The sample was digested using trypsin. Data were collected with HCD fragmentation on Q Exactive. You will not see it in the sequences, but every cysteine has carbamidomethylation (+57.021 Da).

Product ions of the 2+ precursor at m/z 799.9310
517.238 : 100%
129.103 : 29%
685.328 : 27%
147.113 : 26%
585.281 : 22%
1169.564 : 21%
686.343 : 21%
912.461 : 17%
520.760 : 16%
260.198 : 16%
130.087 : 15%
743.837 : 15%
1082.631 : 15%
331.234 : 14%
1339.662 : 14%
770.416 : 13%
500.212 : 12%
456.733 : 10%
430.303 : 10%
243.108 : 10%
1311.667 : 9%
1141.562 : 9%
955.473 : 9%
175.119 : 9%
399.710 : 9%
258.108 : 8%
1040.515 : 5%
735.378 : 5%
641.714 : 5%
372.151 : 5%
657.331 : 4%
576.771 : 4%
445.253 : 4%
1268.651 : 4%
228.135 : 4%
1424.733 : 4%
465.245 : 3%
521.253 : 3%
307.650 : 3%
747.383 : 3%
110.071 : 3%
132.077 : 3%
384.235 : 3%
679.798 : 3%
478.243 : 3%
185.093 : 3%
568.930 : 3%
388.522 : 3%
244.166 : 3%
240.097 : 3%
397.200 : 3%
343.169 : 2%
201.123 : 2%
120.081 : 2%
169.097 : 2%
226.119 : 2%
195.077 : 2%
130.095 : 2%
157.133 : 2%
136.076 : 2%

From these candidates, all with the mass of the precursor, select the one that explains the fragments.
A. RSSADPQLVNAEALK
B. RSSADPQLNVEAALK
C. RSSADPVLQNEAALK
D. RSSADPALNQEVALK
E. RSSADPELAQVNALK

Candidate D: RSSADPALNQEVALK. b and y ions matched in the spectrum: 6 for A, 6 for B, 6 for C, 16 for D and 6 for E.

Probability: 0.99
Peak assignments: 129.103 y1-H2O, 130.087 y1-NH3, 147.113 y1, 169.097 PA internal, 228.135 LN internal, 240.097 QE-H2O internal, 243.108 NQ internal, 258.108 QE internal, 260.198 y2, 331.234 y3, 343.169 b7++, 372.151 NQE internal, 399.710 b8++, 430.303 y4, 456.733 b9++, 500.212 b5-NH3, 517.238 b5, 520.760 b10++, 576.771 b11-NH3++, 585.281 b11++, 657.331 a7, 685.328 b7, 912.461 b9, 1040.515 b10, 1082.631 y10, 1141.562 a11, 1169.564 b11, 1311.667 a13, 1339.662 b13, 1424.733 y14-H2O